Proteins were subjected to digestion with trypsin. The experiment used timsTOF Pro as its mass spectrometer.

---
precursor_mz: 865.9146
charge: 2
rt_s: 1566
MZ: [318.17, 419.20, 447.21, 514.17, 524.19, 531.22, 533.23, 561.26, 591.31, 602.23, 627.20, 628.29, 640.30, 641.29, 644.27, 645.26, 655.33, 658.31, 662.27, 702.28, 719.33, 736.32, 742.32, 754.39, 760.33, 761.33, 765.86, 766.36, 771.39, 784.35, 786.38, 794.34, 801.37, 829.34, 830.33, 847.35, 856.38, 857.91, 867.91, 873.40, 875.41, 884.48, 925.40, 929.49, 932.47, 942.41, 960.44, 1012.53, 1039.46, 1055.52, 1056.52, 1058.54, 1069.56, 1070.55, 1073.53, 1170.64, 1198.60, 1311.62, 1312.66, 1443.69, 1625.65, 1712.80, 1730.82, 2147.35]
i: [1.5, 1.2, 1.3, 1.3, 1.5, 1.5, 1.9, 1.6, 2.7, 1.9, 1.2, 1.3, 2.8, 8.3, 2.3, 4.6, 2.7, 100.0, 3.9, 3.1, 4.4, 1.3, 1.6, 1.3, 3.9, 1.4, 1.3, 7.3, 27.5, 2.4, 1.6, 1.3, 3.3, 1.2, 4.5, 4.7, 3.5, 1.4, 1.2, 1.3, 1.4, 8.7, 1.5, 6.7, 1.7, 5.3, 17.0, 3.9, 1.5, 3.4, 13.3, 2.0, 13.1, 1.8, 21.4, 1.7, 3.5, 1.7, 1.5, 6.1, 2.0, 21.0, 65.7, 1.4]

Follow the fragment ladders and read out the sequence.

Precursor m/z 865.9146, charge 2+, neutral mass 1729.815 Da.

y ladder, read from the C-terminal end, beginning with water plus a proton (19.018):
y? 318.17: +299.15 = a gap that may be L/I + W (this step gives no order)
y? 447.21: +129.04 = E
y? 561.26: +114.05 = N
y? 658.31: +97.05 = P
y? 771.39: +113.08 = L/I
y? 884.48: +113.09 = L/I
y? 1012.53: +128.05 = Q
y? 1069.56: +57.03 = G
y? 1198.60: +129.04 = E
y? 1312.66: +114.06 = N
y? 1443.69: +131.03 = M
Gap between the last y ion and the whole peptide (MH+): 287.13 = a gap that may be M + R, or T + W (this step gives no order)

We read the b series from the N-terminus, starting from a proton (1.007):
b? 419.20: +418.19 = an unresolved gap
b? 533.23: +114.03 = N
b? 662.27: +129.04 = E
b? 847.35: +185.08 = a gap that may be A + N, or G + Q (this step gives no order)
b? 960.44: +113.09 = L/I
b? 1073.53: +113.09 = L/I

These singly charged ions give only part of the sequence: {287.13}MNEGQLLPNE{299.15}. Mass does not tell L from I, so L stands for either.

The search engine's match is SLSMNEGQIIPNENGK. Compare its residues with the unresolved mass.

287.13 = SLS (calculated 287.148)
299.15 = NGK (calculated 299.159)
The peptide's calculated mass is 1729.830 Da.

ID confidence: secure
Fragment matches: 318.17: y3, 419.20: b4, 447.21: y4, 533.23: b5, 561.26: y5, 640.30: y6-H2O, 641.29: y6-NH3, 644.27: b6-H2O, 645.26: b6-NH3, 658.31: y6, 662.27: b6, 702.28: b7-NH3, 765.86: y14++, 771.39: y7, 829.34: b8-H2O, 830.33: b8-NH3, 847.35: b8, 884.48: y8, 942.41: b9-H2O, 960.44: b9, 1012.53: y9, 1055.52: b10-H2O, 1056.52: b10-NH3, 1069.56: y10, 1073.53: b10, 1198.60: y11, 1312.66: y12, 1443.69: y13, 1730.82: p